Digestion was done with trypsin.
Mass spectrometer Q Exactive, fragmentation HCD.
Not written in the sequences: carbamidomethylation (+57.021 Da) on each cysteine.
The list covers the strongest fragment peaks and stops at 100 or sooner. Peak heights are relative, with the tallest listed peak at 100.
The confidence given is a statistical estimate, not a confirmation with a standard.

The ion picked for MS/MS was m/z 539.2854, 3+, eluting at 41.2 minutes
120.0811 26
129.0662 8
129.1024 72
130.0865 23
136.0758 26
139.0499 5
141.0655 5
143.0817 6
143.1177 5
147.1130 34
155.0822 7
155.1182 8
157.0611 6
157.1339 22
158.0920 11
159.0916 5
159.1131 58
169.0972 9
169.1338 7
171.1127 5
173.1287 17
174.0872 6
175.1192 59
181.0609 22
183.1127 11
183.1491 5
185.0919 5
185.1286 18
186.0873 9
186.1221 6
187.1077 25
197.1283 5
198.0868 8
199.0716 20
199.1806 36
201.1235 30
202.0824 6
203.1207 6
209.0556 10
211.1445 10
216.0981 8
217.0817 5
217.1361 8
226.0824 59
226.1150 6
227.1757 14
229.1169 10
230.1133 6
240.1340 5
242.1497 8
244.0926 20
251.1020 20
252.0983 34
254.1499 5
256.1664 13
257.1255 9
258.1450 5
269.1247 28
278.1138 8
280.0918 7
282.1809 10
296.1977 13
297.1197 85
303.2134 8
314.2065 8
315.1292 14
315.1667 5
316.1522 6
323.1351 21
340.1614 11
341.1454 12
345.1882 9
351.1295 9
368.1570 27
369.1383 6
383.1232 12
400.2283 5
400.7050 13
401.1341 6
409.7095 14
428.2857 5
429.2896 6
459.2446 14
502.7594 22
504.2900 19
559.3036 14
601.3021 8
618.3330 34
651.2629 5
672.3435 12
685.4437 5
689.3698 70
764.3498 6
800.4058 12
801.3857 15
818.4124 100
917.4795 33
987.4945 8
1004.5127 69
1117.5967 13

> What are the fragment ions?
175.1192,y1
303.2134,y2
504.2900,y4
618.3330,y5
689.3698,y6
345.1882,y6++
818.4124,y7
409.7095,y7++
917.4795,y8
459.2446,y8++
1004.5127,y9
502.7594,y9++
1117.5967,y10
559.3036,y10++
244.0926,b2
315.1292,b3
158.0920,y1-NH3
400.2283,y3-NH3
601.3021,y5-NH3
672.3435,y6-NH3
800.4058,y7-H2O
801.3857,y7-NH3
400.7050,y7-H2O++
987.4945,y9-NH3
226.0824,b2-H2O
297.1197,b3-H2O
368.1570,b4-H2O
369.1383,b4-NH3
216.0981,a2
143.0817,int(AA)
157.1339,int(AL-CO)
159.1131,int(SV-CO)
169.0972,int(SV-H2O)
173.1287,int(LS-CO)
174.0872,int(NS-CO)
183.1127,int(LS-H2O)
185.1286,int(AL)
186.0873,int(NA)
187.1077,int(SV)
199.1806,int(LL-CO)
201.1235,int(LS)
202.0824,int(NS)
227.1757,int(LL)
229.1169,int(VE)
256.1664,int(AAL)
257.1255,int(NAA)
296.1977,int(LLS-H2O)
314.2065,int(LLS)
316.1522,int(SVE)

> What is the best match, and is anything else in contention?
ENAALLSVEANSNKR
ID confidence: 0.99
Not ruled out: nothing close

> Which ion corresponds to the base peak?
m/z 818.4124 = y7; the last 7 residues (EANSNKR), charge 1+.